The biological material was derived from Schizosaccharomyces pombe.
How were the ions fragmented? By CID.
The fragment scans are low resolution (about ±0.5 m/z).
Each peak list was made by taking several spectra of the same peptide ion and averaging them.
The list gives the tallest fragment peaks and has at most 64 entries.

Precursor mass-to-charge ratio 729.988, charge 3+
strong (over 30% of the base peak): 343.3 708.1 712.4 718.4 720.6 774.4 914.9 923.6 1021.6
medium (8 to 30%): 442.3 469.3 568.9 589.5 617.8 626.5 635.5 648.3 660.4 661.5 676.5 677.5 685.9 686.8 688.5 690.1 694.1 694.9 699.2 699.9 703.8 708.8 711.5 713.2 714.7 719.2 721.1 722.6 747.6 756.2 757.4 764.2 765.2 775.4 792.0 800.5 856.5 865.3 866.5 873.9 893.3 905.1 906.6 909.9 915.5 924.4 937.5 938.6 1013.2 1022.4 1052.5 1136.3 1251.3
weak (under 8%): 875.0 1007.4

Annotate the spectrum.
  343.3 y3
  442.3 y4
  660.4 y6
  774.4 y7
  937.5 y8
  469.3 y8²⁺
  1052.5 y9
  648.3 y11²⁺
  893.3 b7
  1007.4 b8
  568.9 b9²⁺
  626.5 b10²⁺
  708.1 b11²⁺
  800.5 b13²⁺
  873.9 b14²⁺
  923.6 b15²⁺
  1021.6 b17²⁺
  661.5 y6+i
  775.4 y7+i
  938.6 y8+i

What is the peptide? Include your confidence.
SREDFEENEDYNAM(+15.99)VPVK
Assignment confidence: almost certain, 99%

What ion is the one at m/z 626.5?
That peak, m/z 626.5, is b10²⁺: the first 10 residues (SREDFEENED), charge 2+.

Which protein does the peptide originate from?
Bouquet formation protein 4 (bqt4, O60158), residues 377 to 394.

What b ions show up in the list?
b7, b8, b9, b10, b11, b13, b14, b15 and b17.